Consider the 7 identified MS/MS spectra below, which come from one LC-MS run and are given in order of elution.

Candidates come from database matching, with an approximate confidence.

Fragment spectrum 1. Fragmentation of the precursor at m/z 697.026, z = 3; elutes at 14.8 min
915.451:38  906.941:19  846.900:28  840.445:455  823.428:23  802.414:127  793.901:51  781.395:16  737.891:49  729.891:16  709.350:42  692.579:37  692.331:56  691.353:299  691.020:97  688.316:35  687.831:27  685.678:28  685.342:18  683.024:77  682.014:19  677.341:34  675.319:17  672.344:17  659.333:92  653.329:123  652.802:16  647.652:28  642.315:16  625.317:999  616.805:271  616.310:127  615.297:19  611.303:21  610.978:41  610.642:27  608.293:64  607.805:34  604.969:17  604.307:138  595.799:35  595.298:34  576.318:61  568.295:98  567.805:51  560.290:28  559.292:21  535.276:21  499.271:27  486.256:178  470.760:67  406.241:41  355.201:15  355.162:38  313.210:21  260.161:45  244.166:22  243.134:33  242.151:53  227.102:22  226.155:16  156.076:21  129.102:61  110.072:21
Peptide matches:
  RRRRGEEGHDPKEPEQL [very high]
Intensity explained: 69%
Taxon: Homo sapiens
Peptide ends: one end was not made by the enzyme
Order taken from the database: R3-E6, P11-K12, P14-E15, Q16-L17
Fragment assignments:
| m/z | ion |
|---|---|
| 260.161 | y2 |
| 486.256 | y4 |
| 615.297 | y5 |
| 840.445 | y7 |
| 313.210 | b2 |
| 406.241 | b6++ |
| 470.760 | b7++ |
| 499.271 | b8++ |
| 567.805 | b9++ |
| 625.317 | b10++ |
| 737.891 | b12++ |
| 802.414 | b13++ |
| 915.451 | b15++ |
| 242.151 | y2-H2O |
| 243.134 | y2-NH3 |
| 823.428 | y7-NH3 |
| 226.155 | b3-H2O++ |
| 559.292 | b9-NH3++ |
| 616.310 | b10-H2O++ |
| 616.805 | b10-NH3++ |
| 793.901 | b13-NH3++ |
| 906.941 | b15-NH3++ |
| 691.020 | precursor-H2O+++ |
| 691.353 | precursor-NH3+++ |
| 227.102 | internal EP |
| 355.162 | internal PEQ |
| 709.350 | internal PKEPEQ |
| 110.072 | immonium H |

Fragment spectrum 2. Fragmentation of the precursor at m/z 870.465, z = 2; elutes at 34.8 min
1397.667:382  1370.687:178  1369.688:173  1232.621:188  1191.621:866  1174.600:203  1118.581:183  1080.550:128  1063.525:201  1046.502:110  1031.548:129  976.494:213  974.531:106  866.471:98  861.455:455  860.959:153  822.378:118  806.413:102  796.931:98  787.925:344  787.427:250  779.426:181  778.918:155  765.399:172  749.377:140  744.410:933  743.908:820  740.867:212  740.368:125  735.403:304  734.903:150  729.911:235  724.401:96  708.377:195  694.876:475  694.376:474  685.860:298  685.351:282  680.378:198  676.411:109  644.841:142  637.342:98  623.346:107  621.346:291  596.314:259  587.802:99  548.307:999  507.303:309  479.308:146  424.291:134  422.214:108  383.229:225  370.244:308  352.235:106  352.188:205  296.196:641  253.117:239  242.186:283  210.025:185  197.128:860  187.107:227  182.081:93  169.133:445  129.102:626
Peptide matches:
  LKQHNSGPNSKPVVSF isolated at M+1 [very high]
Intensity explained: 86%
Taxon: Homo sapiens
Order taken from the database: L1-K2, P8-N9
Fragment assignments:
| m/z | ion |
|---|---|
| 253.117 | y2 |
| 352.188 | y3 |
| 548.307 | y5 |
| 974.531 | y9 |
| 1031.548 | y10 |
| 1118.581 | y11 |
| 1232.621 | y12 |
| 1369.688 | y13 |
| 685.351 | y13++ |
| 749.377 | y14++ |
| 242.186 | b2 |
| 370.244 | b3 |
| 507.303 | b4 |
| 621.346 | b5 |
| 708.377 | b6 |
| 765.399 | b7 |
| 976.494 | b9 |
| 1063.525 | b10 |
| 1191.621 | b11 |
| 596.314 | b11++ |
| 644.841 | b12++ |
| 694.376 | b13++ |
| 743.908 | b14++ |
| 787.427 | b15++ |
| 740.368 | y14-H2O++ |
| 740.867 | y14-NH3++ |
| 352.235 | b3-H2O |
| 1046.502 | b10-NH3 |
| 1174.600 | b11-NH3 |
| 587.802 | b11-NH3++ |
| 685.860 | b13-NH3++ |
| 734.903 | b14-H2O++ |
| 735.403 | b14-NH3++ |
| 778.918 | b15-NH3++ |
| 479.308 | a4 |
| 680.378 | a6 |
| 860.959 | precursor-H2O++ |
| 861.455 | precursor-NH3++ |
| 169.133 | internal PV-CO |
| 187.107 | internal VS |
| 197.128 | internal PV |
| 296.196 | internal PVV |
| 383.229 | internal PVVS |
| 424.291 | internal KPVV |
| 623.346 | internal PNSKPV |
| 694.876 | b13++ iso1 |
| 744.410 | b14++ iso1 |
| 779.426 | b15-NH3++ iso1 |
| 787.925 | b15++ iso1 |
| 1370.687 | y13 iso1 |

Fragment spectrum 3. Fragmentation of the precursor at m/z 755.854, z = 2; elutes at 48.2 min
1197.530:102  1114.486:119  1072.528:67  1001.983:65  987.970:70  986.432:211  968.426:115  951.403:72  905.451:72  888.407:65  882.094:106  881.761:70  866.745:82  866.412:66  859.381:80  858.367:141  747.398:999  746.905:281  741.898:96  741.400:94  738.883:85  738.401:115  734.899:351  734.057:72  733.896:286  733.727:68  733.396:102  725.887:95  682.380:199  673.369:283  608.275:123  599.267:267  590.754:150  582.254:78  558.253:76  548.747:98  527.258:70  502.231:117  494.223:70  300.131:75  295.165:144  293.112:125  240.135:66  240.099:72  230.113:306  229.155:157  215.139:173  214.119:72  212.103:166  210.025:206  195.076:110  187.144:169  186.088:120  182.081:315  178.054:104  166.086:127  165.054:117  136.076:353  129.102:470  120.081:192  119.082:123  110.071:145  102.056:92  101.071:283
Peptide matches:
  TQQSHFEQQTLY isolated at M+1 [very high]
Intensity explained: 33%
Taxon: Homo sapiens
Order taken from the database: T1-Q2, Q3-H5, F6-E7
Fragment assignments:
| m/z | ion |
|---|---|
| 182.081 | y1 |
| 295.165 | y2 |
| 230.113 | b2 |
| 582.254 | b5 |
| 858.367 | b7 |
| 986.432 | b8 |
| 1114.486 | b9 |
| 608.275 | b10++ |
| 212.103 | b2-H2O |
| 968.426 | b8-H2O |
| 548.747 | b9-H2O++ |
| 1197.530 | b10-H2O |
| 599.267 | b10-H2O++ |
| 101.071 | immonium Q |
| 102.056 | immonium E |
| 110.071 | immonium H |
| 120.081 | immonium F |
| 136.076 | immonium Y |

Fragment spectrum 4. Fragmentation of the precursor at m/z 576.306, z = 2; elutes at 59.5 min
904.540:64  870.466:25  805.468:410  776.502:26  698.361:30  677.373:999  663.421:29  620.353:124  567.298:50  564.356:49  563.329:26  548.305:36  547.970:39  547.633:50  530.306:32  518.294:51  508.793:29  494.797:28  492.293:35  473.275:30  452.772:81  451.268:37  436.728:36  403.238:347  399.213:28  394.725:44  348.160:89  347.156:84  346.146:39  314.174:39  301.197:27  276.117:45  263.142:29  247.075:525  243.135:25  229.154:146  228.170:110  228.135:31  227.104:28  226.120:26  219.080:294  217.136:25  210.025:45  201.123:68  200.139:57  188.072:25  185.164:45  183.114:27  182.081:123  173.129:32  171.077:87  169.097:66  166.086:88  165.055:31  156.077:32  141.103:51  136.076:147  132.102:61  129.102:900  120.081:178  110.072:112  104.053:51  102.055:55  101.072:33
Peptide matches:
  DMVKGGAGRLF isolated at M+1 [very high]
Intensity explained: 54%
Taxon: Homo sapiens
Order taken from the database: G8-R9
Fragment assignments:
| m/z | ion |
|---|---|
| 166.086 | y1 |
| 492.293 | y4 |
| 563.329 | y5 |
| 620.353 | y6 |
| 677.373 | y7 |
| 805.468 | y8 |
| 403.238 | y8++ |
| 904.540 | y9 |
| 452.772 | y9++ |
| 518.294 | y10++ |
| 247.075 | b2 |
| 346.146 | b3 |
| 436.728 | b9++ |
| 394.725 | y8-NH3++ |
| 219.080 | a2 |
| 567.298 | precursor-NH3++ |
| 228.170 | internal VK |
| 104.053 | immonium M |
| 120.081 | immonium F |

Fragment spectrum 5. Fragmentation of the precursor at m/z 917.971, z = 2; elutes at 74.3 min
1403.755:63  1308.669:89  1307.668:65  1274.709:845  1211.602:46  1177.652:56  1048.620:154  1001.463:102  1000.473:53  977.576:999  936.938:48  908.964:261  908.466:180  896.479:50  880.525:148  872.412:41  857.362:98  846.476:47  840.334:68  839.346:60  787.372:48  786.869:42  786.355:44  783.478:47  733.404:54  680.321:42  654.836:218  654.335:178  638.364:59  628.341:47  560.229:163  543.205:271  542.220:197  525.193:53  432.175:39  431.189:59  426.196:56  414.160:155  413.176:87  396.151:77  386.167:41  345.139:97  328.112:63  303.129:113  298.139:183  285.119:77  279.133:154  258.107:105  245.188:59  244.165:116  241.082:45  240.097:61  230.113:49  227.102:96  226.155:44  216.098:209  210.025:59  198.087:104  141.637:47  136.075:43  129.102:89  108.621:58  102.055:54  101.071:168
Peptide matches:
  QSSQEPEAPPPRDVALL isolated at M+1 [very high]
Intensity explained: 72%
Taxon: Homo sapiens
Order taken from the database: Q1-S2, P11-A15
Fragment assignments:
| m/z | ion |
|---|---|
| 245.188 | y2 |
| 783.478 | y7 |
| 880.525 | y8 |
| 977.576 | y9 |
| 1048.620 | y10 |
| 1177.652 | y11 |
| 1274.709 | y12 |
| 1403.755 | y13 |
| 216.098 | b2 |
| 303.129 | b3 |
| 431.189 | b4 |
| 560.229 | b5 |
| 857.362 | b8 |
| 198.087 | b2-H2O |
| 285.119 | b3-H2O |
| 413.176 | b4-H2O |
| 414.160 | b4-NH3 |
| 542.220 | b5-H2O |
| 543.205 | b5-NH3 |
| 839.346 | b8-H2O |
| 840.334 | b8-NH3 |
| 786.869 | b15-NH3++ |
| 101.071 | a1 |
| 908.466 | precursor-H2O++ |
| 908.964 | precursor-NH3++ |
| 227.102 | internal EP |
| 230.113 | internal QE-CO |
| 240.097 | internal QE-H2O |
| 258.107 | internal QE |
| 298.139 | internal PEA |
| 345.139 | internal SQE |
| 432.175 | internal SSQE |
| 102.055 | immonium E |
| 787.372 | b15-NH3++ iso1 |

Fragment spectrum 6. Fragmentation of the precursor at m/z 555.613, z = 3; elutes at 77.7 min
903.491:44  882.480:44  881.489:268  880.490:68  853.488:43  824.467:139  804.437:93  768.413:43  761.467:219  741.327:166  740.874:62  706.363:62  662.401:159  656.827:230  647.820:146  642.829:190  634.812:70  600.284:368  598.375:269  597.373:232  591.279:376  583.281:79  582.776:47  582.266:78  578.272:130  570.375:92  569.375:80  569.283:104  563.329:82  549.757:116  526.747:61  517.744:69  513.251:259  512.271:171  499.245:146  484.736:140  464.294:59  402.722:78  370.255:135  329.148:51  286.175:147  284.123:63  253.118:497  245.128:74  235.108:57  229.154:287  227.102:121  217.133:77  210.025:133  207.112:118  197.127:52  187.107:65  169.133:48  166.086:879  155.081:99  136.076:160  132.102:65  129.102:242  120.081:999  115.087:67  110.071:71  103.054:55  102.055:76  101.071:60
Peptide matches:
  FPVC[Carbamidomethyl]AHRETTIVSF isolated at M+1 [very high]
Intensity explained: 44%
Taxon: Homo sapiens
Order taken from the database: F1-P2, V3-T9
Fragment assignments:
| m/z | ion |
|---|---|
| 166.086 | y1 |
| 253.118 | y2 |
| 245.128 | b2 |
| 549.757 | b9++ |
| 600.284 | b10++ |
| 656.827 | b11++ |
| 706.363 | b12++ |
| 235.108 | y2-H2O |
| 591.279 | b10-H2O++ |
| 647.820 | b11-H2O++ |
| 740.874 | b13-H2O++ |
| 217.133 | a2 |
| 169.133 | internal PV-CO |
| 187.107 | internal VS |
| 197.127 | internal PV |
| 102.055 | immonium E |
| 110.071 | immonium H |
| 120.081 | immonium F |

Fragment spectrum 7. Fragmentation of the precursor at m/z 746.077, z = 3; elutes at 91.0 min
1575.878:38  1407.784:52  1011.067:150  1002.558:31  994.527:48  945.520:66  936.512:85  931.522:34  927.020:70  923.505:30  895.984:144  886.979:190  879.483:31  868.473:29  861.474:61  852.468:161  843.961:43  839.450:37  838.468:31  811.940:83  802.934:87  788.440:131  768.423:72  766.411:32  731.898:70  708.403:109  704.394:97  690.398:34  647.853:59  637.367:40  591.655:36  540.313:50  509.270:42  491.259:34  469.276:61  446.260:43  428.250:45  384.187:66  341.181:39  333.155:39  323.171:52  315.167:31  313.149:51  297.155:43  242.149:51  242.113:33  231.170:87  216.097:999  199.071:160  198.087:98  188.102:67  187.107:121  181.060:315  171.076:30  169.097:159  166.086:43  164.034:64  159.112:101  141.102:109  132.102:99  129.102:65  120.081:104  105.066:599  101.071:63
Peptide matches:
  SQPAPGSVKAPAKTEDLIQSVL [high]
Intensity explained: 54%
Taxon: Homo sapiens
Peptide ends: one end was not made by the enzyme
Order taken from the database: S1-Q2, P5-L17, Q19-S20
Fragment assignments:
| m/z | ion |
|---|---|
| 132.102 | y1 |
| 231.170 | y2 |
| 446.260 | y4 |
| 927.020 | y18++ |
| 1011.067 | y20++ |
| 216.097 | b2 |
| 313.149 | b3 |
| 384.187 | b4 |
| 839.450 | b17++ |
| 895.984 | b18++ |
| 428.250 | y4-H2O |
| 1002.558 | y20-NH3++ |
| 198.087 | b2-H2O |
| 199.071 | b2-NH3 |
| 886.979 | b18-H2O++ |
| 994.527 | b20-H2O++ |
| 188.102 | a2 |
| 141.102 | internal PA-CO |
| 159.112 | internal SV-CO |
| 169.097 | internal PA |
| 187.107 | internal SV |
| 242.113 | internal PGS |
| 242.149 | internal IQ |
| 297.155 | internal QPA |
| 315.167 | internal QSV |
| 323.171 | internal PAPG |
| 341.181 | internal PGSV |
| 469.276 | internal PGSVK |
| 509.270 | internal PAPGSV |
| 540.313 | internal PGSVKA |
| 101.071 | immonium Q |

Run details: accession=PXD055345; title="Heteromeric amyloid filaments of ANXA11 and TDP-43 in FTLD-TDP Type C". Sample organism: Homo sapiens. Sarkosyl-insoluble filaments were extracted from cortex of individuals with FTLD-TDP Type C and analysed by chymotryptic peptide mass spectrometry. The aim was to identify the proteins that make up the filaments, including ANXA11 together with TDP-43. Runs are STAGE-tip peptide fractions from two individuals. Recorded for this sample: material: prefrontal cortex, sarkosyl-insoluble filament extract; clinical group: FTLD-TDP type C; extract: sarkosyl-insoluble, chymotrypsin digest; fraction: 1. Digestion of the proteins employed chymotrypsin. The spectra come from Q Exactive Plus, and fragmentation was by HCD.